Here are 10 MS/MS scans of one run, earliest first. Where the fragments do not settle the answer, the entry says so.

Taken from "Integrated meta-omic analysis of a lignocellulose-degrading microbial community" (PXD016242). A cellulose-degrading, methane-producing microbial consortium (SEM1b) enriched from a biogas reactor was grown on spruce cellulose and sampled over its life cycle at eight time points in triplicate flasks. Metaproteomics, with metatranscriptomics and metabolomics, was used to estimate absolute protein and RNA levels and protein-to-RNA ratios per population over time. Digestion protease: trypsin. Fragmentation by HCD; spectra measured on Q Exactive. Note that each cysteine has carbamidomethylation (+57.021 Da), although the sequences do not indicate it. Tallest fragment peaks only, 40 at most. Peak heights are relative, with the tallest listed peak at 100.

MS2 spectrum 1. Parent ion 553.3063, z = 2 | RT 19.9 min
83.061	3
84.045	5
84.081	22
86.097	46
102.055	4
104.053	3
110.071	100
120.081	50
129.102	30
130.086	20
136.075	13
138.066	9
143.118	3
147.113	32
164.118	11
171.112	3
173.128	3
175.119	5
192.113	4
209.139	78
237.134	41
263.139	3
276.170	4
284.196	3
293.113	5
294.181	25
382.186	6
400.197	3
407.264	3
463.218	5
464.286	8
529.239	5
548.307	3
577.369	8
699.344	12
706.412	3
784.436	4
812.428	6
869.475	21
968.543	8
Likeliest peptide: no reliable match
Precursor neutral mass: 1104.598 Da

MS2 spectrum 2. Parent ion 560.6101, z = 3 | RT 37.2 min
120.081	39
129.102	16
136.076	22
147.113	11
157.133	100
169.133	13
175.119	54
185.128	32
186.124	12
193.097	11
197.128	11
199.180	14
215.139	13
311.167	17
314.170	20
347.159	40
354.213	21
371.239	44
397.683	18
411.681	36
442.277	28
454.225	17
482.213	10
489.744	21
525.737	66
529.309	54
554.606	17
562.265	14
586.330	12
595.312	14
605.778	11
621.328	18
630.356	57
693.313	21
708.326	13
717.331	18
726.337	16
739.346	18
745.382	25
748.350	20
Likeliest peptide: AIEILDELDTSAPVR, carrying a calcium ion in place of two protons (+37.947 Da) at an undetermined site
Confidence in the match: highly likely, 90%
Protein match: Coenzyme F420 hydrogenase subunit alpha (frhA, P19496)
Precursor neutral mass: 1678.808 Da
Marked peaks: a2 at 157.13, int(PV-CO) at 169.13, y1 at 175.12, b2 at 185.13, y3 2+ at 186.12, int(PV) at 197.13, b3 at 314.17, y3-NH3 at 354.21, y3 at 371.24, y4 at 442.28, y5 at 529.31, p-H2O 3+ at 554.61, y6 at 630.36, b6 at 693.31, y13-H2O 2+ at 739.35, y7 at 745.38, y13 2+ at 748.35

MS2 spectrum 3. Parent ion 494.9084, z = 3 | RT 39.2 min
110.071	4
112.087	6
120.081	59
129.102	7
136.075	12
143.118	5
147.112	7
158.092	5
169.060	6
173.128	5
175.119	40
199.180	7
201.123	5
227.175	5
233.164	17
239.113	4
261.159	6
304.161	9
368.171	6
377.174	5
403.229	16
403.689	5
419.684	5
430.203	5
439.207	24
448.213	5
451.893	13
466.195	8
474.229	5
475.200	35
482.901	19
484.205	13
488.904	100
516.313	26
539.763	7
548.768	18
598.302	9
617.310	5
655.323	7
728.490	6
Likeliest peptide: EGTVGSVIADLVER, carrying a calcium ion in place of two protons (+37.947 Da) at an undetermined site
Confidence in the match: about even, 40%
Precursor neutral mass: 1481.703 Da
Marked peaks: Imm-R-NH3 at 112.09, y1-NH3 at 158.09, b2-H2O at 169.06, int(TV-CO) at 173.13, y1 at 175.12, int(TV) at 201.12, y2 at 304.16, y3 at 403.23, y13 3+ at 451.89, p-H2O 3+ at 488.90, y4 at 516.31, y10-H2O 2+ at 539.76, y10 2+ at 548.77, y11 2+ at 598.30

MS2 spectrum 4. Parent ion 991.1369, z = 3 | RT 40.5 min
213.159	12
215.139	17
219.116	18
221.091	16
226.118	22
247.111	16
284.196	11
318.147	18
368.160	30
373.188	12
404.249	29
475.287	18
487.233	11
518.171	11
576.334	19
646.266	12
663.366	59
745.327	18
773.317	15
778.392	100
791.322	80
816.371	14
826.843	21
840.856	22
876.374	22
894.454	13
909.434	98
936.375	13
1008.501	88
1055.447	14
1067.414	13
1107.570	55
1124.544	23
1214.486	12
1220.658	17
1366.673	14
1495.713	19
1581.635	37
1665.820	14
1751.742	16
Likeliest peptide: YGFFEEYKTDDADVAIVVMN[Deamidated]STAGTVK
Confidence in the match: almost certain, 99%
Precursor error: +1.5 ppm
Matched intensity: 71%
Bonds covered: 15 of 26
Protein match: Pyruvate flavodoxin/ferredoxin oxidoreductase domain protein (Cthe_2392, A3DI15)
Precursor neutral mass: 2970.389 Da
Marked peaks: int(IV) at 213.16, b2 at 221.09, int(VAI) at 284.20, b3 at 368.16, y4 at 404.25, y5 at 475.29, y6 at 576.33, y7 at 663.37, b6 at 773.32, y8 at 778.39, b13 2+ at 791.32, b14 2+ at 840.86, b15 2+ at 876.37, y9 at 909.43, b7 at 936.38, y10 at 1008.50, y11 at 1107.57, y12 at 1220.66, b13 at 1581.64, b15 at 1751.74

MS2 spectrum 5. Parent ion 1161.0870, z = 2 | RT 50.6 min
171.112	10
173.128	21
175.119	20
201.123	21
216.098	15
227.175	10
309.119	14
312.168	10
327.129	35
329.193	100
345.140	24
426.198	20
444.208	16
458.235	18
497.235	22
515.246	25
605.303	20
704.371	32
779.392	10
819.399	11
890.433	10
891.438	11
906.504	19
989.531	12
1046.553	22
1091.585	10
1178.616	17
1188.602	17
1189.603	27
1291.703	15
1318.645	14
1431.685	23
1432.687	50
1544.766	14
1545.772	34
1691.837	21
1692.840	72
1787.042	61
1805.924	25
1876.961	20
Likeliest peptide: ESQVAIFINEGQLADVFEPGR picked at isotope +2
Confidence in the match: highly likely, 90%
Other contenders: ESQVAIFIN[Deamidated]EGQLADVFEPGR picked at isotope +1 [less likely, 5%]
Matched intensity: 65%
Bonds covered: 13 of 20
Protein match: Membrane protease subunit, stomatin/prohibitin family, contains C-terminal Zn-ribbon domain (Cthe_1756, A3DG98)
Precursor neutral mass: 2320.159 Da (M+2 peak)
Marked peaks for the first candidate: int(VA) at 171.11, y1 at 175.12, int(SQ) at 216.10, y3-NH3 at 312.17, b3-H2O at 327.13, y3 at 329.19, b3 at 345.14, b4-H2O at 426.20, b4 at 444.21, y4 at 458.24, b5-H2O at 497.24, b5 at 515.25, y5 at 605.30, y6 at 704.37, y7 at 819.40, y8 at 890.43, y8 isotope at 891.44, y13 at 1431.69, y13 isotope at 1432.69, y14 at 1544.77, y14 isotope at 1545.77, y15 at 1691.84, y15 isotope at 1692.84

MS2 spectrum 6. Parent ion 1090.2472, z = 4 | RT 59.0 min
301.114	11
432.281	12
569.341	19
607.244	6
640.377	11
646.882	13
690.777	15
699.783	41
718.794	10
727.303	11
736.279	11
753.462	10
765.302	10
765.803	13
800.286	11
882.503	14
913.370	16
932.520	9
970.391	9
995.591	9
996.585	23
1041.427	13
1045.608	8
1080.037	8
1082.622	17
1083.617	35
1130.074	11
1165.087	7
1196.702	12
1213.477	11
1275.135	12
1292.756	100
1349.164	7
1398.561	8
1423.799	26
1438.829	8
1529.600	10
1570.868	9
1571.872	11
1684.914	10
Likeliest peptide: AGEM[Oxidation]EHELGAGDQGMMFGYAVDETENFMPLSIELAHALTK picked at isotope +2
Confidence in the match: highly likely, 95%
Matched intensity: 82%
Bonds covered: 21 of 39
Protein match: S-adenosylmethionine synthase (metK, B5Y952)
Precursor neutral mass: 4356.960 Da (M+2 peak)
Marked peaks: int(GDQ) at 301.11, y4 at 432.28, y5 at 569.34, b12 2+ at 607.24, y6 at 640.38, y12 2+ at 646.88, b14-H2O 2+ at 690.78, b14 2+ at 699.78, y7 at 753.46, b15 2+ at 765.30, b15 2+ isotope at 765.80, b7 at 800.29, y8 at 882.50, b8 at 913.37, b9 at 970.39, y9 at 995.59, b10 at 1041.43, y19 2+ at 1080.04, y10 at 1082.62, y10 isotope at 1083.62, y21 2+ at 1165.09, b12 at 1213.48, y23 2+ at 1275.14, y12 at 1292.76, b14 at 1398.56, y13 at 1423.80, b15 at 1529.60, y14 at 1570.87, y14 isotope at 1571.87, y15 at 1684.91

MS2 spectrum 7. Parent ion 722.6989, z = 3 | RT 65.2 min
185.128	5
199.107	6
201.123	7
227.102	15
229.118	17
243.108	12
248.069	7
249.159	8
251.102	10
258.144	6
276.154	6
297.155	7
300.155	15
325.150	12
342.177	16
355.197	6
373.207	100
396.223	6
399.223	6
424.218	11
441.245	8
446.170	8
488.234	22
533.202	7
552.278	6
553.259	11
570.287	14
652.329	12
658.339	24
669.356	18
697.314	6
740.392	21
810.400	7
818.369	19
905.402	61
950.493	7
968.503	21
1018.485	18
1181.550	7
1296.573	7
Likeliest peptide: QNIVEVALDYLSCGIDPEK picked at isotope +3
Confidence in the match: highly likely, 90%
Other contenders: QNVIEVALDYLSCGIDPEK picked at isotope +3 [less likely, 5%]
Matched intensity: 64%
Bonds covered: 10 of 18
Protein match: Tryptophan--tRNA ligase (trpS, L7VPR4)
Precursor neutral mass: 2165.075 Da (M+3 peak)
Marked peaks for the first candidate: int(AL) at 185.13, int(PE-CO) at 199.11, int(LS) at 201.12, int(PE) at 227.10, int(VE) at 229.12, b2 at 243.11, int(SC) at 248.07, y2-H2O at 258.14, y2 at 276.15, int(EVA) at 300.16, y3-H2O at 355.20, y3 at 373.21, int(VEVA) at 399.22, int(CGID) at 446.17, y4 at 488.23, y6 at 658.34, y7 at 818.37, y8 at 905.40, y9 at 1018.49, y10 at 1181.55, y11 at 1296.57

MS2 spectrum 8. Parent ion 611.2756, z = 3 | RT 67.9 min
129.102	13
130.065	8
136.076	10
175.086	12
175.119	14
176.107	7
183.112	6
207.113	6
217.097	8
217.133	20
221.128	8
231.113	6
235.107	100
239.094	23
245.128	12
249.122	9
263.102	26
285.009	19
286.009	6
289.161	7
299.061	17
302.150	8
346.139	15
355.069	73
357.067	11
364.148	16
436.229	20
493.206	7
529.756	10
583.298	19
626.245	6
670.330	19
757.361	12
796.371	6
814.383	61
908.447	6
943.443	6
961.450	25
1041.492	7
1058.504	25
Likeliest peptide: DFFTDFPFGSSFFNR picked at isotope +1
Confidence in the match: highly likely, 95%
Matched intensity: 66%
Bonds covered: 11 of 14
Protein match: Chaperone protein DnaJ (dnaJ, B5Y7H3)
Precursor neutral mass: 1830.805 Da (M+1 peak)
Marked peaks: y1 at 175.12, int(FP-CO) at 217.13, int(FT-CO) at 221.13, int(FT-H2O) at 231.11, a2 at 235.11, int(FP) at 245.13, int(FT) at 249.12, b2 at 263.10, y2 at 289.16, int(PFG) at 302.15, int(FTD-H2O) at 346.14, int(FTD) at 364.15, y3 at 436.23, b4-H2O at 493.21, y9 2+ at 529.76, y4 at 583.30, b5 at 626.25, y5 at 670.33, y6 at 757.36, y7-H2O at 796.37, y7 at 814.38, y8-H2O at 943.44, y8 at 961.45, y9 at 1058.50

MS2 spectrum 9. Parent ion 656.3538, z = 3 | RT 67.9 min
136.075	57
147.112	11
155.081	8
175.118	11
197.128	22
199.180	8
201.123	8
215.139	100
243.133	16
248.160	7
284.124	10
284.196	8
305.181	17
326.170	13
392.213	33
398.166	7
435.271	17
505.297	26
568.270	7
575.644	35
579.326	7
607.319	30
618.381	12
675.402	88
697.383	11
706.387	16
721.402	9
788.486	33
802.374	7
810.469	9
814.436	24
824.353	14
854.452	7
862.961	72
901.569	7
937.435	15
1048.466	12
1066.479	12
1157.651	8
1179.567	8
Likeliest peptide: unknown
Precursor neutral mass: 1966.040 Da

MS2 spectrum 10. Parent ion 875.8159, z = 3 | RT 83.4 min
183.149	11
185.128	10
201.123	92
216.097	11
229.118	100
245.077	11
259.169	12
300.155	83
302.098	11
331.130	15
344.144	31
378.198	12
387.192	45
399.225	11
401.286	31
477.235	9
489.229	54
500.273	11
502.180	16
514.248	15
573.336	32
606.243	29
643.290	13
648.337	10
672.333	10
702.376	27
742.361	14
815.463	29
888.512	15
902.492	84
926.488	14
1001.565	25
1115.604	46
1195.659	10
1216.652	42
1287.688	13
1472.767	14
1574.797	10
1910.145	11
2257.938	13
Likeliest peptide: DIAVDEVLALLNAATNVSLEGDLLR picked at isotope +1
Confidence in the match: almost certain, 99%
Matched intensity: 72%
Bonds covered: 17 of 24
Protein match: DNA polymerase I (polA, B5Y8H3)
Precursor neutral mass: 2624.426 Da (M+1 peak)
Marked peaks: int(IA) at 185.13, a2 at 201.12, int(TN) at 216.10, b2 at 229.12, int(DE) at 245.08, b3 at 300.16, int(EGD) at 302.10, int(VDE) at 344.14, b4 at 399.23, y3 at 401.29, b5 at 514.25, y5 at 573.34, b6 at 643.29, y6 at 702.38, b7 at 742.36, y7 at 815.46, y8 at 902.49, b9 at 926.49, y9 at 1001.57, y10 at 1115.60, y11 at 1216.65, y12 at 1287.69, y14 at 1472.77